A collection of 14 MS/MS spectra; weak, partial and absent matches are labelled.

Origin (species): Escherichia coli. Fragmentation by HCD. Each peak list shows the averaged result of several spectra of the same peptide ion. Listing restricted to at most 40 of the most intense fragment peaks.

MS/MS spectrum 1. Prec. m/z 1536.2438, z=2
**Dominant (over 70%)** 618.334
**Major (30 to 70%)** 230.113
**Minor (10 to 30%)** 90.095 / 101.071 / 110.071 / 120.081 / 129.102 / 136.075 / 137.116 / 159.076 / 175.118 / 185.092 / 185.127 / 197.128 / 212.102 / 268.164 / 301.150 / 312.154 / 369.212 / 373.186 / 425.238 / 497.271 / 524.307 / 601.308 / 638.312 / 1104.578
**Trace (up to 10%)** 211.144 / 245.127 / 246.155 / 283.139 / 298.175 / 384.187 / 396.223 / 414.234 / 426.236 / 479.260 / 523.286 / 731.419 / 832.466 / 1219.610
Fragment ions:
y1 +R: 175.118
y2 +A: 246.155
y5 +PFQ: 618.334
y6 +I: 731.419
y7 +T: 832.466
y10 +GTN: 1104.578
y11 +N[Deamidated]: 1219.610
b2 +TG: 159.076
b3 +A: 230.113
b4 +A: 301.150
b5 +L: 414.234
y5-NH3: 601.308
b3-H2O: 212.102
b4-H2O: 283.139
b5-H2O: 396.223
b6-H2O: 497.271
int AL: 185.127
int IP: 211.144
int PF: 245.127
int PFQ: 373.186
int NTIP: 426.236
imm Q: 101.071
imm F: 120.081
Top hit: TGAALTLDGATFSSETTLN[Deamidated]N[Deamidated]GTNTIPFQAR (confidence 90%)
Bonds covered: 11 of 29 | From protein: Type-1 fimbrial protein, A chain (fimA, P04128)

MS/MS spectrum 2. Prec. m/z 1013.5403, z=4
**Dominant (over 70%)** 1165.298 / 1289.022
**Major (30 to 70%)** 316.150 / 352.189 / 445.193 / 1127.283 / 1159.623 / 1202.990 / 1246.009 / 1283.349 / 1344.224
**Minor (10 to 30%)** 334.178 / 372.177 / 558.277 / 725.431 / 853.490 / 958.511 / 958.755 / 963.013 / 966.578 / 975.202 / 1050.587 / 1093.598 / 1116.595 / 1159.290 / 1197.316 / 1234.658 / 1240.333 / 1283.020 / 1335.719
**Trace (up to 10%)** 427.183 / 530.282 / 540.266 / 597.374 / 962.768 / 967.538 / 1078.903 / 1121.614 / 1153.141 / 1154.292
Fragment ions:
y5: 597.374
y6 +Q: 725.431
y7 +Q: 853.490
y8 +L: 966.578
y25 3+: 975.202
y27 3+ +LL: 1050.587
y28 3+ +E: 1093.598
y29 3+ +T: 1127.283
y30 3+ +N: 1165.298
y31 3+ +L: 1202.990
y32 3+ +E: 1246.009
y33 3+ +E: 1289.022
b3 +SVE: 316.150
b4 +E: 445.193
b5 +L: 558.277
b4-H2O: 427.183
b5-H2O: 540.266
a5: 530.282
int EEL: 372.177
Top hit: SVEELNTELLNLLREQFNLRMQAASGQLQQSHLLK (confidence 90%)
Bonds covered: 12 of 34 | From protein: Large ribosomal subunit protein uL29 (rpmC, P0A7M6)

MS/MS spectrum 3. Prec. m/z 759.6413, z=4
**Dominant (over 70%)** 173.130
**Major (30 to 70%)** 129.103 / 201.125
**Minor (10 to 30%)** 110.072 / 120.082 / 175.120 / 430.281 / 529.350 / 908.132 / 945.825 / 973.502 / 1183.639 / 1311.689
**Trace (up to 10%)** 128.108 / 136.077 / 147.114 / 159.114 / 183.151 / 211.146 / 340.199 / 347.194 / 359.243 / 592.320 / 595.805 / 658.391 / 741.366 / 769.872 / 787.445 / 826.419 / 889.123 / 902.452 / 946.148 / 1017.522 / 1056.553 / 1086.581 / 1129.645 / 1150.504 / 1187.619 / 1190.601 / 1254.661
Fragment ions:
y1 +R: 175.120
y3 +LA: 359.243
y4 +A: 430.281
y5 +V: 529.350
y6 +E: 658.391
y7 +E: 787.445
y9 +GE: 973.502
y10 +L: 1086.581
y11 +P: 1183.639
y11 2+: 592.320
y12 +A: 1254.661
y13 +G: 1311.689
y20 2+: 1017.522
y23 2+ +PN[Deamidated]K: 1187.619
y26 3+ +FGS: 889.123
y27 3+ +G: 908.132
y28 3+ +I: 945.825
b2 +TV: 201.125
b11-NH3: 1056.553
a2: 173.130
int PL-CO: 183.151
int PL: 211.146
imm H: 110.072
imm F: 120.082
y28 3+ iso1: 946.148
Top hit: TVIGFGSPN[Deamidated]KAGKEEAHGAPLGEEEVALAR (confidence 99%)
Bonds covered: 16 of 29 | From protein: Transketolase 2 (tktB, P33570)

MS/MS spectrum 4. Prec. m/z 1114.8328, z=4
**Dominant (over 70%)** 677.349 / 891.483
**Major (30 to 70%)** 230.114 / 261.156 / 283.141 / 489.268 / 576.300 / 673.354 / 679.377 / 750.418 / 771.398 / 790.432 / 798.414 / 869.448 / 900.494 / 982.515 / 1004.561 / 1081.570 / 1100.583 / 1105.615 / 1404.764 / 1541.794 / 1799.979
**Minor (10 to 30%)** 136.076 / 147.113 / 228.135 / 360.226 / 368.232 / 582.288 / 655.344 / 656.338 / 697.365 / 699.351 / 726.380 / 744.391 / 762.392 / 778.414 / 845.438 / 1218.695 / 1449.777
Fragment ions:
y1 +K: 147.113
y2 +N: 261.156
y3 +V: 360.226
y4 +E: 489.268
y5 +S: 576.300
y6 +T: 677.349
y7 +L: 790.432
y8 +T: 891.483
y9 +L: 1004.561
y10 +T: 1105.615
y11 +L: 1218.695
y13 +GE: 1404.764
y17: 1799.979
y17 2+: 900.494
y29 2+: 1449.777
b2 +TQ: 230.114
b6: 673.354
y14-H2O 2+: 750.418
b6-H2O: 655.344
int NI: 228.135
int PAN: 283.141
int PANIGE: 582.288
imm Y: 136.076
Top hit: TQTTQLSTGGQQLN[Deamidated]VPGISGPVAAYSVPANIGELTLTLTSEVNK (confidence 90%)
Bonds covered: 16 of 43

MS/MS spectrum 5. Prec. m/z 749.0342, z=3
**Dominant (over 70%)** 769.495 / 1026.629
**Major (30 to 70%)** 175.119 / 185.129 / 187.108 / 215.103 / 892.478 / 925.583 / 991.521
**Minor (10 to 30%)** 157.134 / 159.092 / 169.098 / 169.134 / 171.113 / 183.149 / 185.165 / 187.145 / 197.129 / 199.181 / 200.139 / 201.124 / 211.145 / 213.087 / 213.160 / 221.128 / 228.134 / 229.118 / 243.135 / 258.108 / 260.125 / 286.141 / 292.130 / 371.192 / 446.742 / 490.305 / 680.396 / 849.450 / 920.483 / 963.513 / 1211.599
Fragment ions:
y6: 680.396
y8 +PD: 892.478
y8 2+: 446.742
y9 +A: 963.513
b3 +TGT: 260.125
y2-H2O: 200.139
y2-NH3: 201.124
Top hit: TGTLFAMEQM[Oxidation]GVAPDLTTFAK (confidence 35%); or TGTLFAM[Oxidation]EQMGVAPDLTTFAK (confidence 25%); or anything else (confidence 40%)
The fragments leave the site open.

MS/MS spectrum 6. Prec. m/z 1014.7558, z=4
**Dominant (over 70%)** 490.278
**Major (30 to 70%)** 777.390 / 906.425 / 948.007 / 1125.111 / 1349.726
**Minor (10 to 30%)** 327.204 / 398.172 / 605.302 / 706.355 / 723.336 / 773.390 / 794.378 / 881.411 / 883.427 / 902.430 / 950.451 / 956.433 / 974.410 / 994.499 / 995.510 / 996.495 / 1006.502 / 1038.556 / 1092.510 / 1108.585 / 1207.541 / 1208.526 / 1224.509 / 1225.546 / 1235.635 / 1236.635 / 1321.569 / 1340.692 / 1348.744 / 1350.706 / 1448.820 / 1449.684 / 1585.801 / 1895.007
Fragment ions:
y8: 995.510
b10: 1006.502
Top hit: SVNSM[Oxidation]GLGIMGGGSLEEALTELETGRADAVVVLENDLHR (confidence 30%); or SVNSMGLGIM[Oxidation]GGGSLEEALTELETGRADAVVVLENDLHR (confidence 30%); or anything else (confidence 40%)
The fragments leave the site open.

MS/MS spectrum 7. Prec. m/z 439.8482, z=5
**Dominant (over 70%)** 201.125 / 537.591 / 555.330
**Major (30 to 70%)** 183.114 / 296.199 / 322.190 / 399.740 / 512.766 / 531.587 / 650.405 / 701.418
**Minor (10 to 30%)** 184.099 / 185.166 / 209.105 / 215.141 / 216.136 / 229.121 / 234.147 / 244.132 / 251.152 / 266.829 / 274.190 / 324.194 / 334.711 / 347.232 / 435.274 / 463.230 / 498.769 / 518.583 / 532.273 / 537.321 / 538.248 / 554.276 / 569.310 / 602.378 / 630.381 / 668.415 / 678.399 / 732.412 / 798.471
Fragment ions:
y5: 630.381
y6 +A: 701.418
y7 +P: 798.471
y7 2+: 399.740
y7 3+: 266.829
b8 2+: 463.230
b9 2+ +V: 512.766
b10 2+ +I: 569.310
precursor 3+: 732.412
Top hit: TNSHTIRDVILFPAMRPVK (confidence 90%)
Bonds covered: 6 of 18 | From protein: Lysine--tRNA ligase (lysS, P0A8N3)

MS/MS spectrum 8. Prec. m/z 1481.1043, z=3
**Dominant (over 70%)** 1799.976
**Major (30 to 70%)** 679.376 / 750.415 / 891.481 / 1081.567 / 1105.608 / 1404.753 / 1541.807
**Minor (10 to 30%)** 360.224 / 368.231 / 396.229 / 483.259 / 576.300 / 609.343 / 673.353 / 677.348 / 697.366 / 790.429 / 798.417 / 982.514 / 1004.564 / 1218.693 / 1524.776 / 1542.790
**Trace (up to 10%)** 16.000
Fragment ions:
y3 +VNK: 360.224
y5 +SE: 576.300
y6 +T: 677.348
y7 +L: 790.429
y8 +T: 891.481
y9 +L: 1004.564
y10 +T: 1105.608
y11 +L: 1218.693
y13 +GE: 1404.753
b6: 673.353
b15: 1542.790
y14-H2O 2+: 750.415
b15-H2O: 1524.776
Top hit: TQTTQLATGGQQLN[Deamidated]VPGISGPVAAYSVPAN[Deamidated]IGELTLTLTSEVNK (confidence 85%); or anything else (confidence 15%)
Bonds covered: 11 of 43 | From protein: Maltose operon periplasmic protein (malM, P03841)

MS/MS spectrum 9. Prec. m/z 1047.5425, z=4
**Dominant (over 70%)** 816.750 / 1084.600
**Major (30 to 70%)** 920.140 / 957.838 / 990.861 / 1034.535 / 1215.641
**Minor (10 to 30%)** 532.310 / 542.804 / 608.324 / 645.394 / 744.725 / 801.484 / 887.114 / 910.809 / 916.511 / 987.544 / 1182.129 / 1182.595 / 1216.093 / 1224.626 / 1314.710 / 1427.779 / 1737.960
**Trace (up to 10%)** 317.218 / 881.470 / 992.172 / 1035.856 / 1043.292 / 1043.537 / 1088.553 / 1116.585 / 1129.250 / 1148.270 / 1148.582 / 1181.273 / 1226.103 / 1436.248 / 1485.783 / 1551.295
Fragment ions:
y3 +LGK: 317.218
y5 +SQ: 532.310
y6 +I: 645.394
y8 +GV: 801.484
y9 +D: 916.511
y10 +A: 987.544
y11 +P: 1084.600
y11 2+: 542.804
y12 +M: 1215.641
y12 2+: 608.324
y13 +V: 1314.710
precursor-NH3 4+: 1043.292
precursor-NH3 4+ iso1: 1043.537
Top hit: TFN[Deamidated]EFFVRPLRDEVRPIDTDPN[Deamidated]VLVMPADGVISQLGK (confidence 90%)
Bonds covered: 9 of 36 | From protein: Phosphatidylserine decarboxylase proenzyme (psd, P0A8K1)

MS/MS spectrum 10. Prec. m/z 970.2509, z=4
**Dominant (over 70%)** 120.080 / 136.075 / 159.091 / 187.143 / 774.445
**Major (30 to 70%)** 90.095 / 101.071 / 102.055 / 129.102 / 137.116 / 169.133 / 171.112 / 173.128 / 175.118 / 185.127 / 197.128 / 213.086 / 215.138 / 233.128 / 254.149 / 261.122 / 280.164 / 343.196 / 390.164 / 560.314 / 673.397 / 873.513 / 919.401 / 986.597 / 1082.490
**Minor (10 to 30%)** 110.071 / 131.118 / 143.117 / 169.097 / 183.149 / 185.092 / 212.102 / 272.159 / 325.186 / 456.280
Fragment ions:
y1 +R: 175.118
y5: 560.314
y6 +I: 673.397
y7 +T: 774.445
y8 +V: 873.513
y9 +L: 986.597
b2 +TI: 215.138
b3 +Q: 343.196
b4 +L: 456.280
b2-H2O: 197.128
b3-H2O: 325.186
a2: 187.143
int AV-CO: 143.117
int AV: 171.112
int PY-CO: 233.128
int PY: 261.122
int PYE: 390.164
imm Q: 101.071
imm E: 102.055
imm Y: 136.075
imm W: 159.091
Top hit: TIQLVSDLRGTGEEAGAWETSTPYESLLVTISQAVR (confidence 90%)
Bonds covered: 9 of 35 | From protein: TraK lipoprotein (traK, P41066)

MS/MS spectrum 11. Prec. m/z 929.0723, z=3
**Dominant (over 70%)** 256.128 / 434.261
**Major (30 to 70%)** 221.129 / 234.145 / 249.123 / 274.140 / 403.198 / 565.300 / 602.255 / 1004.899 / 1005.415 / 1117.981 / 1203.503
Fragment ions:
y2 +SK: 234.145
y4 +SL: 434.261
y5 +M: 565.300
y10: 1203.503
y10 2+: 602.255
y18 2+: 1004.899
b3 +TAT: 274.140
b3-H2O: 256.128
b4-H2O: 403.198
int TF-CO: 221.129
int TF: 249.123
y18 2+ iso1: 1005.415
Top hit: TATFMPKPMFGDNGSGM[Oxidation]HC[Carbamidomethyl]HMSLSK (confidence 55%); or TATFMPKPM[Oxidation]FGDNGSGMHC[Carbamidomethyl]HMSLSK (confidence 20%); or TATFMPKPMFGDNGSGMHC[Carbamidomethyl]HM[Oxidation]SLSK (confidence 15%)
The fragments leave the site open.
From protein: Glutamine synthetase (glnA, P0A9C5)

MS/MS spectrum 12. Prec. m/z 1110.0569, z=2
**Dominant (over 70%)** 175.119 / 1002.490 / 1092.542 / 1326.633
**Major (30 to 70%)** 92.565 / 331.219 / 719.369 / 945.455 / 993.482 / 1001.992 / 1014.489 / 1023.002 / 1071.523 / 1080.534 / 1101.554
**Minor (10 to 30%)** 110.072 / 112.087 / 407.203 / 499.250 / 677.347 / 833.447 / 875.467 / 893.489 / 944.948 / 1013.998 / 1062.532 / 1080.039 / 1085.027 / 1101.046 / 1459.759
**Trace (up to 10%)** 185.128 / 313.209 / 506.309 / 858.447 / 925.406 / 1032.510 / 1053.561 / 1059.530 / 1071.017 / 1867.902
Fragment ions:
y1 +R: 175.119
y2 +R: 331.219
y7: 893.489
b3 +SYR: 407.203
b11: 1326.633
b16 2+: 944.948
b17 2+ +R: 1023.002
y2-H2O: 313.209
y6-H2O: 719.369
y7-H2O: 875.467
b17-H2O 2+: 1013.998
b17-NH3 2+: 1014.489
precursor-H2O 2+: 1101.046
precursor-NH3 2+: 1101.554
imm H: 110.072
imm R-NH3: 112.087
Top hit: SYREQITYVADRPGHDRR (confidence 60%); or anything else (confidence 40%)

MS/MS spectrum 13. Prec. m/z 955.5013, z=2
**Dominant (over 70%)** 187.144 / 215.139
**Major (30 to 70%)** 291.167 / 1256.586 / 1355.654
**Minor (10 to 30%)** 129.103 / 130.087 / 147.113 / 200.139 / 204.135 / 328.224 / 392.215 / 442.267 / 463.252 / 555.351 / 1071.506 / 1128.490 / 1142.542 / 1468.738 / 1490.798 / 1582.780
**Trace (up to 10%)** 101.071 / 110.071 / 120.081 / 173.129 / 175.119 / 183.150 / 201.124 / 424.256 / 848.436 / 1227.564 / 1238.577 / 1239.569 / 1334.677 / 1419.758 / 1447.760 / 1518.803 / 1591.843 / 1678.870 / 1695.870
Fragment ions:
y12: 1071.506
y13 +A: 1142.542
y14 +N: 1256.586
y15 +V: 1355.654
y16 +L: 1468.738
y17 +N: 1582.780
y18 +L: 1695.870
y18 2+: 848.436
b2 +TI: 215.139
b3 +L: 328.224
b4 +N: 442.267
b5 +L: 555.351
y14-H2O: 1238.577
y14-NH3: 1239.569
b4-H2O: 424.256
a2: 187.144
Top hit: TILNLVNAGNSASGLATSGK and a sodium ion in place of a proton (+21.982 Da), position not fixed by the fragments (confidence 90%)
From protein: Antigen 43 (flu, P39180)

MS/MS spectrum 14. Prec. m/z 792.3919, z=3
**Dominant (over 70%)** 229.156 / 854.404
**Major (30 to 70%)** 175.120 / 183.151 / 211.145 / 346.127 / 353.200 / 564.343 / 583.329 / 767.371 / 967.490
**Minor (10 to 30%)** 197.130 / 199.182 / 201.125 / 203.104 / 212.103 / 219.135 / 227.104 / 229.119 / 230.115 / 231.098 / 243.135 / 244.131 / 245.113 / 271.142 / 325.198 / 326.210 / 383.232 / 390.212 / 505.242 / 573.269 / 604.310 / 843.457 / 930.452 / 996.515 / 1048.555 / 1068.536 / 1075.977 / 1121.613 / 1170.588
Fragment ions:
y1 +R: 175.120
y3 +NT: 390.212
y4 +D: 505.242
y5 +V: 604.310
y6 +Y: 767.371
y7 +S: 854.404
y8 +L: 967.490
y9 +T: 1068.536
b2 +TE: 231.098
b3 +D: 346.127
b9: 930.452
a2: 203.104
Top hit: TEDVSAVIDYLTTLSYVDNTR (confidence 99%)
Bonds covered: 11 of 20